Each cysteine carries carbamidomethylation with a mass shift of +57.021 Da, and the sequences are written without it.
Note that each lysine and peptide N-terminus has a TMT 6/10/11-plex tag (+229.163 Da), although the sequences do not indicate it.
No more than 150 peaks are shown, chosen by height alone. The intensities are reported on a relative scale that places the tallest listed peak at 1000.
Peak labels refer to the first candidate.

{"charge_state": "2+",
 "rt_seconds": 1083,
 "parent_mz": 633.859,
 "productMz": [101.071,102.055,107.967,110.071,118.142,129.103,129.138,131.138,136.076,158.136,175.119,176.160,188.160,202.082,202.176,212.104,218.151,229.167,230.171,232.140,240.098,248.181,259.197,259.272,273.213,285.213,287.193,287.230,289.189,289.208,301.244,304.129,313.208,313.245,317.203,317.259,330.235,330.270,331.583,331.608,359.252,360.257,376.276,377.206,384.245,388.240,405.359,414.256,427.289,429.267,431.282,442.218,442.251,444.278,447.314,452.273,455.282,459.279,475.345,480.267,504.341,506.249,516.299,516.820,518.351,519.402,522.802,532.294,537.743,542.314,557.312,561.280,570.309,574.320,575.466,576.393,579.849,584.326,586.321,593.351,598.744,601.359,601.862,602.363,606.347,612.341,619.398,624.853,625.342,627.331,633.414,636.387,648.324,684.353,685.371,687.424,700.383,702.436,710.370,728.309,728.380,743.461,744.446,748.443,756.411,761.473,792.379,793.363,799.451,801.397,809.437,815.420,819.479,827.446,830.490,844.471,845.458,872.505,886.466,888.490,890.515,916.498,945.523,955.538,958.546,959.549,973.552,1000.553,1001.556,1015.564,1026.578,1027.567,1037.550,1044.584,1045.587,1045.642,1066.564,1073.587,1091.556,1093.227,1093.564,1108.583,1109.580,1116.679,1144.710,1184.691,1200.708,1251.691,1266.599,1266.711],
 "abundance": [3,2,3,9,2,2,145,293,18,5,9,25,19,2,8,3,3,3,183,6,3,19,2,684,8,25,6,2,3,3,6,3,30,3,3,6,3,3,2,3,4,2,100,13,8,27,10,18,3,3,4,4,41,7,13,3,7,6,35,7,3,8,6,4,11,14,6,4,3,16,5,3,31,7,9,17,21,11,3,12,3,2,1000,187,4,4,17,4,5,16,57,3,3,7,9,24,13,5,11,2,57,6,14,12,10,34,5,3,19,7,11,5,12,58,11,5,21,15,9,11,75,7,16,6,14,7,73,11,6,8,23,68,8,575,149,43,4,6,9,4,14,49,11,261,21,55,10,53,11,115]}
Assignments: 376.276 (y1), 475.345 (y2), 576.393 (y3), 761.473 (y5), 890.515 (y6), 377.206 (b1), 506.249 (b2), 792.379 (b5), 359.252 (y1-NH3), 743.461 (y5-H2O), 744.446 (y5-NH3), 872.505 (y6-H2O), 442.251 (b2-CH4SO), 570.309 (b3-CH4SO), 627.331 (b4-CH4SO), 728.380 (b5-CH4SO), 827.446 (b6-CH4SO), 601.862 (precursor-CH4SO^2+), 624.853 (precursor-H2O^2+), 625.342 (precursor-NH3^2+), 1266.711 (precursor), 101.071 (Imm-Q), 102.055 (Imm-E), 230.171 (intact tag), 129.138 (tag reporter), 131.138 (tag reporter), 360.257 (y1-NH3 iso1), 602.363 (precursor-CH4SO^2+ iso1)
Leading candidate: M[Oxidation]EQGTVK
Posterior probability: 0.90
Modifications: oxidation on M1 | Molecular formula: C48[13C]8H97N11[15N]2O17S | Calculated mass: 1265.7055 Da | Bonds covered: 5 of 6 | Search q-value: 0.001 | Organism: Bacillus subtilis | Precursor neutral mass: 1265.703 Da | Order not fixed by the main ion series: Q3-G4

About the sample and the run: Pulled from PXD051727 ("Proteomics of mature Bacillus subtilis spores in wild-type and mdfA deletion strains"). Derived from Bacillus subtilis PY79. Conditions of this sample: strain: PY79; material: mature spores; extract: high pH reversed-phase peptide fraction; fraction: 2. Protein cleavage by trypsin. MS/MS acquired on Orbitrap Fusion.